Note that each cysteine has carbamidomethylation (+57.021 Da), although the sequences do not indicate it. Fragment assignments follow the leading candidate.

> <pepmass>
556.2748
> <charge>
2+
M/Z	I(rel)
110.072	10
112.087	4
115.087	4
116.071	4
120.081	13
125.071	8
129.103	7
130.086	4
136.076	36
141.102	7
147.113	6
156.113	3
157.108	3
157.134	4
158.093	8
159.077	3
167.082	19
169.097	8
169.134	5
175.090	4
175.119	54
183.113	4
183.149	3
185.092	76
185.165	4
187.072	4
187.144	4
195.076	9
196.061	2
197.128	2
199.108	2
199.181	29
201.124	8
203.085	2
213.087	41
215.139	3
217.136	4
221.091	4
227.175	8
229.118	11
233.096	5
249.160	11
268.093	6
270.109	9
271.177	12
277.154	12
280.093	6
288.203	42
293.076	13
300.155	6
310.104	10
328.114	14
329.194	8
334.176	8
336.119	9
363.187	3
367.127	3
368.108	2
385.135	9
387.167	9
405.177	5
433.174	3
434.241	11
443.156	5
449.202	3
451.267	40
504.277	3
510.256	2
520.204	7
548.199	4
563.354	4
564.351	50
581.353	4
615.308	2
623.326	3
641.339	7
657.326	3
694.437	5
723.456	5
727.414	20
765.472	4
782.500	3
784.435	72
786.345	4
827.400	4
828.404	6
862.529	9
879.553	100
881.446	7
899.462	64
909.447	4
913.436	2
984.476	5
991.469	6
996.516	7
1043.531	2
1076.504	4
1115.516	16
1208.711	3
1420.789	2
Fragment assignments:
ion	m/z
imm. R-NH3	112.09
imm. Y	136.08
y1-H2O	157.11
y1-NH3	158.09
y1	175.12
a2	185.09
b2-H2O	195.08
b2	213.09
GY internal	221.09
YI-CO internal	249.16
PDG internal	270.11
y2-NH3	271.18
YI internal	277.15
y2	288.20
b3-H2O	310.10
b3	328.11
GYI internal	334.18
DGY internal	336.12
b4-H2O	367.13
b4	385.14
PDGY internal	433.17
y3-NH3	434.24
DGYI internal	449.20
y3	451.27
a5	520.20
b5	548.20
y4	564.35
y5	727.41
y6	784.44
y7-H2O	881.45
y7	899.46
y8	996.52
What it could be:
1. DPDGYIYLR (prob. 0.99)
Molecular formula: C51H74N12O16 | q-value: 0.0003 | Precursor neutral mass: 1110.535 Da

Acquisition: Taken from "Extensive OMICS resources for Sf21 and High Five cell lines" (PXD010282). Species listed for the study: Spodoptera frugiperda and Trichoplusia ni. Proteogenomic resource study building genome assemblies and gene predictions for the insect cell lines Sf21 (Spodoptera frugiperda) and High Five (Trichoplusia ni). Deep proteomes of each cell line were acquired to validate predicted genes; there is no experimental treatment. Cell pellets lysed by sonication in RapiGest, reduced/alkylated, TCA precipitated, LysC/trypsin digested, HLB desalted, offline high-pH RP fractionation into 10 pooled fractions; nanoLC-MS/MS DDA HCD on Orbitrap Fusion Lumos. Conditions of this sample: strain: Sf21; material: cells; extract: tryptic peptides, high pH reversed-phase prefractionated; method: MaxQuant Andromeda peak list, HCD FTMS. Peptides were generated by digestion with trypsin. These are deconvoluted peaks, so an ion of higher charge, the precursor included, can appear at its 1+ m/z.